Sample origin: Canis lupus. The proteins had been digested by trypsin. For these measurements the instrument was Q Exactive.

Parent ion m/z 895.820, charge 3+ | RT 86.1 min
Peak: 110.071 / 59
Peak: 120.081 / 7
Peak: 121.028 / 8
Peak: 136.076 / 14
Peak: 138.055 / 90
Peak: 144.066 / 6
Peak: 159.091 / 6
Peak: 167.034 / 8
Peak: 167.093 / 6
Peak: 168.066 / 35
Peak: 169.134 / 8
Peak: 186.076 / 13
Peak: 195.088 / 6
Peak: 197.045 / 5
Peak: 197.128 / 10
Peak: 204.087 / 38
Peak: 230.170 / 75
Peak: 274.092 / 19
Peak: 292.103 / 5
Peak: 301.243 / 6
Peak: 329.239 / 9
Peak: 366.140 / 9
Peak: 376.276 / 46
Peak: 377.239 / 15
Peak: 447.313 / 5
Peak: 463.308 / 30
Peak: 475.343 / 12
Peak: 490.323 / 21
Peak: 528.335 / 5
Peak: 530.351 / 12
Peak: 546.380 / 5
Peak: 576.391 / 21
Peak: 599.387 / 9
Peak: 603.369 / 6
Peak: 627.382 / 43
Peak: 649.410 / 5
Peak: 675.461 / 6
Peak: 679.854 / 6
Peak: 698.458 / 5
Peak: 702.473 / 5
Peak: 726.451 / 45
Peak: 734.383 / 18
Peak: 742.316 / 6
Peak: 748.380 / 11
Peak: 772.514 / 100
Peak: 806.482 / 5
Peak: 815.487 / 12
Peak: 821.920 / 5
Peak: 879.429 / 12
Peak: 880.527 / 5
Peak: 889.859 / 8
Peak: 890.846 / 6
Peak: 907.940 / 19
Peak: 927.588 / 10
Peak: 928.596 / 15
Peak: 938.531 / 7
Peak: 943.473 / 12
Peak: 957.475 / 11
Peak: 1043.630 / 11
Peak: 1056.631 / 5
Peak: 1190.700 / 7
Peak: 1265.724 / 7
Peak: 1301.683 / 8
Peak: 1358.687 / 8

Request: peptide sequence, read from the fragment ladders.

The precursor ion at m/z 895.820 carries charge 3+, so its neutral mass is 2684.438 Da.

Reading the y ions from the C-terminus, with water plus a proton (19.018) as the start:
y1 376.276: +357.258 = K(+229.16)
y2 463.308: +87.032 = S
y3 576.391: +113.083 = L/I
y4 675.461: +99.070 = V
y5 772.514: +97.053 = P
y? 928.596: +156.082 = perhaps R, or G + V (order unknown)
y? 1043.630: +115.034 = D
y? 1190.700: +147.070 = F
The gap from the last y ion to the whole peptide (MH+) is 1494.75, which corresponds to a gap, not read here

We read the b series from the N-terminus, starting from a proton (1.007):
b1 377.239: +376.232 = F with the terminal +229.16
b2 490.323: +113.084 = L/I
b3 627.382: +137.059 = H
b4 726.451: +99.069 = V
b6 938.531: +212.080 = perhaps D + P (order unknown)
b? 1301.683: +363.152 = a gap, not read here
b? 1358.687: +57.004 = G

Between the cleavages of b 1358.687 and y 1190.700, by the precursor mass: 137.07 = H

Partial sequence: [TMT6plex]-FLHV[gap 212.080][gap 363.152]GHFD[gap 156.082]PVLSK[TMT6plex]. Read L as L or I.

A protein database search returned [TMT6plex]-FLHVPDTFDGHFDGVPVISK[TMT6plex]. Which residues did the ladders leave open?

PD weighs 212.080, for the gap of 212.080.
TFD weighs 363.143, for the gap of 363.152.
GV weighs 156.090, for the gap of 156.082.
The peptide's calculated mass is 2684.437 Da.

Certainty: 0.99
Ions assigned: 110.071 -> imm. H, 120.081 -> imm. F, 167.093 -> internal GH-CO, 169.134 -> internal VP-CO, 195.088 -> internal GH, 197.128 -> internal VP, 230.170 -> whole tag, 376.276 -> y1, 377.239 -> b1, 463.308 -> y2, 490.323 -> b2, 576.391 -> y3, 599.387 -> a3, 627.382 -> b3, 675.461 -> y4, 679.854 -> b10(2+), 698.458 -> a4, 726.451 -> b4, 748.380 -> b11(2+), 772.514 -> y5, 821.920 -> b12(2+), 879.429 -> b13(2+), 907.940 -> b14(2+), 928.596 -> y7, 938.531 -> b6, 957.475 -> b15(2+), 1043.630 -> y8, 1190.700 -> y9, 1301.683 -> b9, 1358.687 -> b10